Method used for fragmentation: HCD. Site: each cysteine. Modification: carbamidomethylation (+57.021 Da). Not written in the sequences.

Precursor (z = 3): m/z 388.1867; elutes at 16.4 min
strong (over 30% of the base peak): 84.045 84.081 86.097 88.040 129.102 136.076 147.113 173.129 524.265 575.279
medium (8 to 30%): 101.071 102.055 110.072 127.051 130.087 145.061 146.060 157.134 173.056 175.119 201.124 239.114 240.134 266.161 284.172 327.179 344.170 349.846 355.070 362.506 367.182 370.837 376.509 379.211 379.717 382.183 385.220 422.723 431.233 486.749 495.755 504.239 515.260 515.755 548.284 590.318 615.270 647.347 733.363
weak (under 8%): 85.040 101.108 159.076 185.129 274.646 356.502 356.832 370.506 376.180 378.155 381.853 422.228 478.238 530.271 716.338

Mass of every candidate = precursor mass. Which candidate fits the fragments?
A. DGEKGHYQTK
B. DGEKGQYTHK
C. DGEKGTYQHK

Option B.

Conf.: 99%
Explained peaks:
84.045 → imm(E-18)
84.081 → imm(K-17)
88.040 → a1
101.071 → imm(Q)
101.108 → imm(K)
102.055 → imm(E)
110.072 → imm(H)
129.102 → y1-18
130.087 → y1-17
136.076 → imm(Y)
145.061 → a2
147.113 → y1
173.056 → b2
239.114 → int(TH)
266.161 → y2-18
274.646 → y4^2+
284.172 → y2
349.846 → y9^3+
367.182 → y6^2+
382.183 → prec-18^3+
385.220 → y3
422.228 → y7-18^2+
422.723 → y7-17^2+
431.233 → y7^2+
486.749 → y8-18^2+
495.755 → y8^2+
515.260 → y9-18^2+
515.755 → y9-17^2+
524.265 → y9^2+
530.271 → y4-18
548.284 → y4
615.270 → b6
716.338 → y6-17
733.363 → y6